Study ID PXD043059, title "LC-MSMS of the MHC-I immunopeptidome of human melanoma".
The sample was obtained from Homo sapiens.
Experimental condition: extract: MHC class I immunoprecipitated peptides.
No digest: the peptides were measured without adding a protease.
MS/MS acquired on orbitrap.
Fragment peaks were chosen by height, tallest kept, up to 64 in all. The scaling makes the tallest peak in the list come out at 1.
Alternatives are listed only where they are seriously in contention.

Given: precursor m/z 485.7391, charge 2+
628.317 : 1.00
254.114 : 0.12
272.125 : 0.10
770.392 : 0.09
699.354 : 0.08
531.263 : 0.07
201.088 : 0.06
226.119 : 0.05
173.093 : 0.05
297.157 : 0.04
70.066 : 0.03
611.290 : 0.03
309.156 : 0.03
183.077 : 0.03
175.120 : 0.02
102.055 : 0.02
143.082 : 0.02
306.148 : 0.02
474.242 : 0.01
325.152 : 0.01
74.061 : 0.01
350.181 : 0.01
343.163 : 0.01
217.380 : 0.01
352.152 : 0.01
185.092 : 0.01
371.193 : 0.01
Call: EAAAPGNGQR, probability 0.99
PTMs: none; Formula: C38H63N15O15; Theoretical neutral mass: 969.4628 Da; Precursor mass error: +0.9 ppm; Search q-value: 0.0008; From protein: B-cell CLL/lymphoma 9-like protein (BCL9L, Q86UU0); Species: Homo sapiens; Precursor neutral mass: 969.464 Da
Labelled peaks:
628.317 : 1.00 <y6>
254.114 : 0.12 <b3-H2O>
272.125 : 0.10 <b3>
770.392 : 0.09 <y8>
699.354 : 0.08 <y7>
531.263 : 0.07 <y5>
201.088 : 0.06 <b2>
226.119 : 0.05 <int. APG>
173.093 : 0.05 <a2>
297.157 : 0.04 <int. AAPG>
70.066 : 0.03 <immonium P>
611.290 : 0.03 <n/a>
309.156 : 0.03 <n/a>
183.077 : 0.03 <b2-H2O>
175.120 : 0.02 <y1>
102.055 : 0.02 <a1>
143.082 : 0.02 <int. AA>
306.148 : 0.02 <y6-NH3^2>
474.242 : 0.01 <y4>
325.152 : 0.01 <b4-H2O>
74.061 : 0.01 <n/a>
350.181 : 0.01 <y7^2>
343.163 : 0.01 <b4>
217.380 : 0.01 <n/a>
352.152 : 0.01 <n/a>
185.092 : 0.01 <n/a>
371.193 : 0.01 <n/a>